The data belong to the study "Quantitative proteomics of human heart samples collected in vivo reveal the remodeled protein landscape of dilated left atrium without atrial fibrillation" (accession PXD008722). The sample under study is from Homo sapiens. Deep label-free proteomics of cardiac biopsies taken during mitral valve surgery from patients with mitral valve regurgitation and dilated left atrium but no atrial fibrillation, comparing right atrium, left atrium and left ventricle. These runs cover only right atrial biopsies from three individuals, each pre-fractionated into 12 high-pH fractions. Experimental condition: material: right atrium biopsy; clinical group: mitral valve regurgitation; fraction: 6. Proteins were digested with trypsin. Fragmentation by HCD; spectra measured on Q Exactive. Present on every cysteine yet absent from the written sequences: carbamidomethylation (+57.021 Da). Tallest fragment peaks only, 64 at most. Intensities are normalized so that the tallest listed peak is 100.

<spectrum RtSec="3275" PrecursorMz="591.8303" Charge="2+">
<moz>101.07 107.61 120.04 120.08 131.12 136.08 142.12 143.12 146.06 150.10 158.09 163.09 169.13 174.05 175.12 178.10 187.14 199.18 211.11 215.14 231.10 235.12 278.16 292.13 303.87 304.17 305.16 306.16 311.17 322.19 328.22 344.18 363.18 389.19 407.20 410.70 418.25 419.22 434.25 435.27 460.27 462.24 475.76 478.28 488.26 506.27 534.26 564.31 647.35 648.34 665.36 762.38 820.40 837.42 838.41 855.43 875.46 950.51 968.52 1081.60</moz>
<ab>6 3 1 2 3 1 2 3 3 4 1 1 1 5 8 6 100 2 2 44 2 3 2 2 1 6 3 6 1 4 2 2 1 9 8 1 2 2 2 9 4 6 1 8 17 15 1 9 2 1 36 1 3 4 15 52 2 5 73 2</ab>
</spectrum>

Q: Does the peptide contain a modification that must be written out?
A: Yes, it bears oxidation to kynurenine on W4.

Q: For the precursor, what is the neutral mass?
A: M = (m/z − 1.00728) × 2 = 1181.646 Da.

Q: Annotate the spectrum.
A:
  175.12 y1
  322.19 y2
  435.27 y3
  564.31 y4
  665.36 y5
  855.43 y6
  968.52 y7
  1081.60 y8
  215.14 b2
  328.22 b3
  158.09 y1-NH3
  305.16 y2-NH3
  418.25 y3-NH3
  647.35 y5-H2O
  648.34 y5-NH3
  837.42 y6-H2O
  838.41 y6-NH3
  419.22 y6-H2O²⁺
  950.51 y7-H2O
  475.76 y7-H2O²⁺
  187.14 a2
  231.10 internal TE
  292.13 internal W[Trp->Kynurenin]T
  304.17 internal LW[Trp->Kynurenin]
  344.18 internal TEL
  534.26 internal LW[Trp->Kynurenin]TE
  120.08 Imm-F

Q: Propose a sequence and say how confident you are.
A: TLLW[Trp->Kynurenin]TELFR, probability 0.90